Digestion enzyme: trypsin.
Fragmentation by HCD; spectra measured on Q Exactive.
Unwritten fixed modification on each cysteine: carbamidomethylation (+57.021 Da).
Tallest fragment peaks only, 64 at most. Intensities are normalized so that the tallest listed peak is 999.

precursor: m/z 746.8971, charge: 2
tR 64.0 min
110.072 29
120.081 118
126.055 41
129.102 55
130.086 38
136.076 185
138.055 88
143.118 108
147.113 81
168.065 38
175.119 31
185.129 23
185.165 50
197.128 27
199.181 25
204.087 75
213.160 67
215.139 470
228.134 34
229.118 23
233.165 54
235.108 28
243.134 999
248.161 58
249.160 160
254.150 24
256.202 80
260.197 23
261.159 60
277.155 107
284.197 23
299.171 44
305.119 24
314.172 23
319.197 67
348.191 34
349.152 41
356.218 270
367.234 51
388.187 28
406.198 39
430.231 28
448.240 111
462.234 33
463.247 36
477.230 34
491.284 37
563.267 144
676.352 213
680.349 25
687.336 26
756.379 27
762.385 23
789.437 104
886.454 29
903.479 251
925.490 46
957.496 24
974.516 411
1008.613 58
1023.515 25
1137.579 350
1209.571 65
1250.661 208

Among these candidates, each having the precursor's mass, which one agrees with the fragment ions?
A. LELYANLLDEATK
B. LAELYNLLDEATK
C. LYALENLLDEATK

It is A, LELYANLLDEATK. Series b and y, matched ions: 13 for A, 10 for B and 10 for C.

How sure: 99%
What each peak is: 129.102 -> y(1)-H2O, 130.086 -> y(1)-NH3, 136.076 -> immonium Y, 147.113 -> y(1), 215.139 -> a(2), 228.134 -> NL internal, 229.118 -> LD internal, 235.108 -> YA internal, 243.134 -> b(2), 248.161 -> y(2), 249.160 -> LY-CO internal, 277.155 -> LY internal, 299.171 -> ANL internal, 319.197 -> y(3), 348.191 -> LYA internal, 349.152 -> YAN internal, 356.218 -> b(3), 388.187 -> ELY-H2O internal, 406.198 -> ELY internal, 430.231 -> y(4)-H2O, 448.240 -> y(4), 462.234 -> LYAN internal, 563.267 -> y(5), 676.352 -> y(6), 687.336 -> b(6)-NH3, 789.437 -> y(7), 886.454 -> y(8)-NH3, 903.479 -> y(8), 957.496 -> y(9)-NH3, 974.516 -> y(9), 1137.579 -> y(10), 1250.661 -> y(11)